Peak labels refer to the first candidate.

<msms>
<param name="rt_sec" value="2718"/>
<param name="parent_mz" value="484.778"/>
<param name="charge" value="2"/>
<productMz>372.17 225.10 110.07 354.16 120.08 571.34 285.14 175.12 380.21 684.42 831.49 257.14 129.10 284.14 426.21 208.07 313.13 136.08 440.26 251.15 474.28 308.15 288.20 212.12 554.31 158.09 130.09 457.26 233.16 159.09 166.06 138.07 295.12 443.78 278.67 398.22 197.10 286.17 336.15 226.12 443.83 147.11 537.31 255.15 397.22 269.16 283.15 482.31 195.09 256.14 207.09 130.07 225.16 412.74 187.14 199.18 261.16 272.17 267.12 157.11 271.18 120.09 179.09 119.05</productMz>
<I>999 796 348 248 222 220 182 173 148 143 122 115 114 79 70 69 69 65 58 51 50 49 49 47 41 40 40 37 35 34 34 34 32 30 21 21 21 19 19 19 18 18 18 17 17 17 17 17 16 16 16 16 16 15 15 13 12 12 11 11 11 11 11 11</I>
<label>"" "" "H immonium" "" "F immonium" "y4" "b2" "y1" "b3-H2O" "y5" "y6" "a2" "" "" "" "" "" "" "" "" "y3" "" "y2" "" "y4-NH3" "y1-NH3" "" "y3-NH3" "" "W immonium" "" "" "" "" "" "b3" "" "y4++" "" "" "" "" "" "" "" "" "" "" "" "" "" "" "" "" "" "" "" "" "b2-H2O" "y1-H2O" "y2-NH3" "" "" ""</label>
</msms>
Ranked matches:
1. HFLPWIR (99%)
PTMs: none
Bonds covered: 6 of 6
Protein match: Urokinase-type plasminogen activator (PLAU, P00749)
Residues: 414-420
Observed mass: 967.541 Da

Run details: The analysed material came from Homo sapiens. Precursors were fragmented using HCD.